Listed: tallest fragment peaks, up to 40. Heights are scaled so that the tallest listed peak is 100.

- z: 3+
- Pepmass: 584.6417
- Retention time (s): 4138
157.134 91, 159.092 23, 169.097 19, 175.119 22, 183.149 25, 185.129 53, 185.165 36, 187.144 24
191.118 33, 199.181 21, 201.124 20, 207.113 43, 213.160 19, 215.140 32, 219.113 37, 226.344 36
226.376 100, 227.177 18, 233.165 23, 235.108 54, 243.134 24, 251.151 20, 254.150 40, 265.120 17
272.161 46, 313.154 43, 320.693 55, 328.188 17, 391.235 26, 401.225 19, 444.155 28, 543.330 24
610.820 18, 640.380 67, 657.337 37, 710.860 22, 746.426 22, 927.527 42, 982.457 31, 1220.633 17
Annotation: 746.426 = y6, 1220.633 = y10, 610.820 = y10(2+), 710.860 = y12(2+) +AE, 185.129 = b2 +AL, 157.134 = a2
Suggested sequence: ALFAETMELHTFLTK (probable, 90%)
Theoretical neutral mass: 1750.8964 Da
Precursor error: +3.9 ppm
Backbone bonds with an ion: 4 of 14
Source protein: Protein spire homolog 1 (SPIRE1, Q08AE8)
Species: Homo sapiens
Neutral mass: 1750.903 Da
Order not shown by the fragments: A1-L2, A4-E5, T6-L9, H10-K15

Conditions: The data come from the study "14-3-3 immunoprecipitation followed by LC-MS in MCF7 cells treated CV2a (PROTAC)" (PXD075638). Sample source (organism): Homo sapiens. Sample details: strain: MCF7; material: cells; extract: pan-14-3-3 immunoprecipitation. Proteolytic enzyme: trypsin. Instrument and fragmentation method: Orbitrap Exploris 480, HCD.